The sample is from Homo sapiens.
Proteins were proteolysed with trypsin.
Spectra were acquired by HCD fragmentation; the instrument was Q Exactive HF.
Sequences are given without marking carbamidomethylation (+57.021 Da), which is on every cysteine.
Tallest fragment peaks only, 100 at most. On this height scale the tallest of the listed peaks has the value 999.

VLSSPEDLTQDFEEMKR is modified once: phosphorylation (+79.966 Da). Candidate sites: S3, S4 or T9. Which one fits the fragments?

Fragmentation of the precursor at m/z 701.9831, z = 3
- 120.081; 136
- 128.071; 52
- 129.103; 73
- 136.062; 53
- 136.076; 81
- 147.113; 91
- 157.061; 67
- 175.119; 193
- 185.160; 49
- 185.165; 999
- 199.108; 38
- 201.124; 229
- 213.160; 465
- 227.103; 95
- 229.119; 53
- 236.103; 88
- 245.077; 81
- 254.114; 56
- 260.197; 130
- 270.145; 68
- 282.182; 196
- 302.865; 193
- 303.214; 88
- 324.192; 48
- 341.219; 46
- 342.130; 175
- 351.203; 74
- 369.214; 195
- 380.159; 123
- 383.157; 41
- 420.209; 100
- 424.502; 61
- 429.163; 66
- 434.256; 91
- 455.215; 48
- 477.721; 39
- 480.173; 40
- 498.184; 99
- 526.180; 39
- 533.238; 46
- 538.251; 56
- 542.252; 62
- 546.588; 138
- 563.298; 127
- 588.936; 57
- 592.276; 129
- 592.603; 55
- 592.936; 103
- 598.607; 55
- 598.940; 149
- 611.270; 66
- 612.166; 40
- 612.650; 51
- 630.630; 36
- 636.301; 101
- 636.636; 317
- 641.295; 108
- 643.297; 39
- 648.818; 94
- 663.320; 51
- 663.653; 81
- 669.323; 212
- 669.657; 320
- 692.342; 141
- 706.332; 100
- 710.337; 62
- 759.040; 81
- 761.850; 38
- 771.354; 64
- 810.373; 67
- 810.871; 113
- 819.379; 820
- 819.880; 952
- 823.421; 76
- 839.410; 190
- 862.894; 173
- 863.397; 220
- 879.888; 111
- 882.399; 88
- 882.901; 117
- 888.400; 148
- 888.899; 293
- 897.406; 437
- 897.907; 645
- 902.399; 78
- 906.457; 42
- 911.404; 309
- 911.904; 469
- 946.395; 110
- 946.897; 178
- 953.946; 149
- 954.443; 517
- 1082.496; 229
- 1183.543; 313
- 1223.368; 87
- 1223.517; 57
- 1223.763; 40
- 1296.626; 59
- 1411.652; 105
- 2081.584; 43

The site turns out to be S3: VLS(+79.97)SPEDLTQDFEEMKR. With the modification on S3 there is a fit to b3 at 380.159 and y14++ at 862.894; with it on S4 there is not. Evidence: y13++ at 819.379, y14++ at 862.894 and y9 at 1183.543. Fits S3. Does not fit T9.

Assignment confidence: fairly high
Interpreted peaks: [(120.08, "F immonium"), (175.12, "y1"), (185.17, "a2"), (199.11, "int PE-CO"), (201.12, "int DL-CO"), (213.16, "b2"), (227.10, "int PE"), (229.12, "int DL"), (245.08, "int ED"), (282.18, "b3-H3PO4"), (303.21, "y2"), (342.13, "int PED"), (369.21, "b4-H3PO4"), (380.16, "b3"), (420.21, "y6++"), (429.16, "int SPED"), (434.26, "y3"), (455.22, "int PEDL"), (477.72, "y7++"), (533.24, "y8-NH3++"), (563.30, "y4"), (592.28, "y9++"), (648.82, "y10++"), (669.32, "precursor-H3PO4+++"), (669.66, "precursor-H3PO4+++ M+1"), (692.34, "y5"), (706.33, "y11++"), (710.34, "b7-H3PO4"), (761.85, "y12-H2O++"), (810.37, "y13-H2O++"), (810.87, "y13-NH3++"), (819.38, "y13++"), (819.88, "y13++ M+1"), (823.42, "b8-H3PO4"), (839.41, "y6"), (862.89, "y14++"), (863.40, "y14++ M+1"), (897.41, "y15-H3PO4++"), (897.91, "y15-H3PO4++ M+1"), (946.40, "y15++"), (946.90, "y15++ M+1"), (953.95, "y16-H3PO4++"), (954.44, "y7"), (1082.50, "y8"), (1183.54, "y9"), (1296.63, "y10"), (1411.65, "y11")]